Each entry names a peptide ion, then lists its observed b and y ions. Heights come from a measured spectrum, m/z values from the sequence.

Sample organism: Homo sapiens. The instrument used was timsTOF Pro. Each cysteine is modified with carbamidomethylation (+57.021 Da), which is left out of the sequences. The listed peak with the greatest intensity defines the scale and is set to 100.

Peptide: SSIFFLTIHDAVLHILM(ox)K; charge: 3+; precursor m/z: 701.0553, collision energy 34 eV
288.16	60	b3
407.23	79	y3
435.22	57	b4
520.32	76	y4
582.29	49	b5
596.83	100	y10(2+)
653.37	99	y11(2+)
657.38	49	y5
666.35	94	b12(2+)
695.38	70	b6
703.89	32	y12(2+)
760.44	66	y13(2+)
770.46	44	y6
833.97	69	y14(2+)
869.53	49	y7
907.51	75	y15(2+)
940.56	68	y8
964.05	91	y16(2+)
1055.59	87	y9
1161.59	48	b10
1192.65	55	y10

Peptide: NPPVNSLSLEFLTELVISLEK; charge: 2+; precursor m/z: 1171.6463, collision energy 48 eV
589.36	96	y5
688.42	85	y6
722.38	100	b7
930.55	85	y8
1051.54	31	b10
1144.68	43	y10
1412.74	31	b13

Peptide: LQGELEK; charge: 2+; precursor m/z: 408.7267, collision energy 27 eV
242.15	46	b2
276.16	51	y2
299.17	61	b3
389.24	66	y3
428.21	39	b4
518.28	34	y4
575.30	100	y5
703.36	89	y6

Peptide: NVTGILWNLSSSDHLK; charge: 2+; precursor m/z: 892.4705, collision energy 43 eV
315.17	63	b3
372.19	74	b4
397.26	70	y3
485.27	41	b5
598.36	80	b6
599.31	32	y5
686.35	48	y6
773.38	28	y7
784.44	40	b7
886.46	41	y8
898.48	21	b8
1000.51	100	y9
1011.56	30	b9
1186.59	6	y10
1299.67	35	y11
1387.69	35	b13
1469.77	26	y13
1570.82	36	y14

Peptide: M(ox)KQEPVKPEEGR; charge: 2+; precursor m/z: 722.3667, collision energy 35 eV
361.18	86	y3
533.24	100	b4
587.28	26	y5
715.37	73	y6
814.44	75	y7
911.49	78	y8
1040.54	44	y9
1083.55	38	b9

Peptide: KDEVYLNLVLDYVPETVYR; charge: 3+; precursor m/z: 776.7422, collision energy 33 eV
338.18	48	y2
382.70	63	y6(2+)
488.26	71	b8(2+)
537.80	45	b9(2+)
538.30	47	y4
635.30	30	b5
651.85	54	b11(2+)
667.34	34	y5
748.39	56	b6
764.39	100	y6
831.44	22	b14(2+)
862.43	40	b7
863.46	31	y7
975.51	5	b8
1026.53	12	y8
1074.58	31	b9
1141.55	23	y9
1187.67	27	b10
1302.69	42	b11
1465.76	30	b12

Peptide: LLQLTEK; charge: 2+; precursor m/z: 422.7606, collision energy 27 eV
276.16	41	y2
355.23	31	b3
377.20	52	y3
490.29	79	y4
618.35	68	y5
698.41	13	b6
731.43	100	y6

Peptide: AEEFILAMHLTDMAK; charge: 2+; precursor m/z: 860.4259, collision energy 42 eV
218.15	55	y2
330.13	64	b3
349.19	48	y3
477.20	41	b4
565.27	38	y5
590.28	44	b5
678.35	67	y6
703.37	51	b6
774.40	35	b7
815.41	27	y7
905.44	52	b8
946.45	42	y8
1017.49	100	y9
1130.57	70	y10
1155.59	33	b10

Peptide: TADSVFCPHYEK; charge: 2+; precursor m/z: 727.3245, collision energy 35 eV
439.22	100	y3
673.33	64	y5
833.36	95	y6
980.43	59	y7
1079.50	72	y8
1166.53	68	y9

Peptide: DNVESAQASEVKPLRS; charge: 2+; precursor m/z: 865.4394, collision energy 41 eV
458.19	99	b4
472.29	100	y4
545.22	72	b5
600.38	81	y5
699.45	83	y6
744.32	92	b7
986.56	33	y9
1185.66	50	y11
1272.69	49	y12

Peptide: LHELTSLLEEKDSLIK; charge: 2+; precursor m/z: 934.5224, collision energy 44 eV
251.15	78	b2
260.20	34	y2
380.19	42	b3
493.28	79	b4
575.34	51	y5
594.32	100	b5
681.36	6	b6
703.43	16	y6
794.44	25	b7
832.48	54	y7
961.52	43	y8
1074.60	79	y9
1274.72	39	y11
1488.85	49	y13
1608.85	37	b14
1617.89	26	y14

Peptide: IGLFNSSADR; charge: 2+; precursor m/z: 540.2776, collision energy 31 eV
284.20	45	b3
361.18	37	y3
448.22	47	y4
535.25	41	y5
649.29	94	y6
796.36	100	y7
909.44	28	y8
966.46	72	y9

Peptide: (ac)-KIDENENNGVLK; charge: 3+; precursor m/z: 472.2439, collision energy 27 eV
386.18	39	b6(2+)
387.21	28	y7(2+)
508.75	58	y9(2+)
528.73	21	b9(2+)
566.27	53	y10(2+)
622.81	100	y11(2+)
771.35	34	b6
887.46	16	y8

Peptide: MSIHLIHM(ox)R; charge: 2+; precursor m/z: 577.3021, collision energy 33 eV
332.16	100	b3
459.21	94	y3
469.22	64	b4
572.30	52	y4
582.31	64	b5
685.38	93	y5
822.44	87	y6
832.45	41	b7